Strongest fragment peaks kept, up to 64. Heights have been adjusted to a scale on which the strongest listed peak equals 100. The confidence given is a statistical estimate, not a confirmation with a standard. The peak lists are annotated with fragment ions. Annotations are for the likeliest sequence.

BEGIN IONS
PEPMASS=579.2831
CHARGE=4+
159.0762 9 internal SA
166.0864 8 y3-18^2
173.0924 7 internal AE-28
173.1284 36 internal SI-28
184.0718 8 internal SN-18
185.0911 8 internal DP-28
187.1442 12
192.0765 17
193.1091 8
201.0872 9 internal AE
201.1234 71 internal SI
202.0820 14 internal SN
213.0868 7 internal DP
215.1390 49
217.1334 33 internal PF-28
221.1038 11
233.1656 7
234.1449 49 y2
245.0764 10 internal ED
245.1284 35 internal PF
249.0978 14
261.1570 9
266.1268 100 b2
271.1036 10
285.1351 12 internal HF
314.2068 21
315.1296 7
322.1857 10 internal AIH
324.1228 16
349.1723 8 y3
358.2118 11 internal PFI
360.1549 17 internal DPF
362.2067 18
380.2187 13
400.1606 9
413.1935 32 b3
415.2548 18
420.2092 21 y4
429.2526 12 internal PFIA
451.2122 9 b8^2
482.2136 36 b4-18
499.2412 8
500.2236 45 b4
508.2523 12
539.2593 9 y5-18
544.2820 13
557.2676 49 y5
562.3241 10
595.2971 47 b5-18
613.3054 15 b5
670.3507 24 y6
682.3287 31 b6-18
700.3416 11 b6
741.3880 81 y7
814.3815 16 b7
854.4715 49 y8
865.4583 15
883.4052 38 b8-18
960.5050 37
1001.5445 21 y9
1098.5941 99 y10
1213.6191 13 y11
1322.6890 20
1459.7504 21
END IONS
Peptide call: [Carbamidomethyl]-AHFSISNSAEDPFIAIHADSK (65%); else AH[Carbamidomethyl]FSISNSAEDPFIAIHADSK (10%)
Too few site-determining ions to place the modification firmly.

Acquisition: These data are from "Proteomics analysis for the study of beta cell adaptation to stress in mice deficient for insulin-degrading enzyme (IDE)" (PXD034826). The biological material was derived from Mus musculus. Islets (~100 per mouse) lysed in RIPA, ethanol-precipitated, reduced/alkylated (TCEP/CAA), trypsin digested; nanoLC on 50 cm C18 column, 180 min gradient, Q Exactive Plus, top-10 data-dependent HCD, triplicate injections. Experimental condition: strain: NOD; material: pancreatic islets. The proteins underwent trypsin digestion. Where isotope peaks gave a fragment's charge, it was converted to its singly charged m/z.